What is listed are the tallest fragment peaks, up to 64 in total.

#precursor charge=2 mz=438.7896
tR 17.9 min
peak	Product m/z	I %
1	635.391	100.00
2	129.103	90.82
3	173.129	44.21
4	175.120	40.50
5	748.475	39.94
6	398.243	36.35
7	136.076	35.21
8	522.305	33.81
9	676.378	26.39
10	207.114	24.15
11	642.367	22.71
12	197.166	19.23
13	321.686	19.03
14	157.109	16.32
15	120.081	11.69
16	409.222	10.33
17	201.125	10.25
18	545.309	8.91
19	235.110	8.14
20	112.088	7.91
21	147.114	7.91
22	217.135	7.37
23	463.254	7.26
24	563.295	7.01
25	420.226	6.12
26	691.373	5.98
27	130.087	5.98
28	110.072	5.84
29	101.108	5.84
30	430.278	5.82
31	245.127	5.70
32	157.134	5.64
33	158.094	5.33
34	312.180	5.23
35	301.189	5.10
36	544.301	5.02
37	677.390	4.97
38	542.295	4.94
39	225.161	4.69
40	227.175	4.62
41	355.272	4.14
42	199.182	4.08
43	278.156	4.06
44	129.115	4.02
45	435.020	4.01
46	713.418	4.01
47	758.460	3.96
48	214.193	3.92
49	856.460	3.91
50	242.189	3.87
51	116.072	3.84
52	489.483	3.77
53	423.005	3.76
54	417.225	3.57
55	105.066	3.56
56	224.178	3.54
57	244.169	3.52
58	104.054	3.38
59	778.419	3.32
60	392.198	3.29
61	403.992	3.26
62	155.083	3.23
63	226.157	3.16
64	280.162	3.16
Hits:
1. KIIIFSR | 99%
Modifications: none | Precursor mass error: +6.1 ppm | Bond coverage: 5 of 6 | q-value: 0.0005 | From protein: Polysaccharide biosynthesis protein (DEACI_0991, A0A8S0W239) | Residues: 36-42 | Neutral mass: 875.565 Da | Order not shown by the fragments: F5-S6
Annotated peaks: 101.108 [a1], 112.088 [imm R-NH3], 120.081 [imm F], 129.115 [imm R], 157.109 [y1-H2O], 158.094 [y1-NH3], 175.120 [y1], 214.193 [a2], 224.178 [b2-H2O], 225.161 [b2-NH3], 242.189 [b2], 245.127 [y2-NH3], 355.272 [b3], 392.198 [y3-NH3], 409.222 [y3], 430.278 [prec-NH3^2+], 522.305 [y4], 635.391 [y5], 748.475 [y6]

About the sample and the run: Sample origin: Acididesulfobacillus acetoxydans. Sample details: strain: DSM 29876; material: cells; medium: anoxic basal medium with glycerol and yeast extract; time: mid-exponential phase; treatment: sulfate as electron acceptor (20 mM sulfate). Protein digestion was performed with trypsin. Mass spectrometer Orbitrap Exploris 480, fragmentation HCD.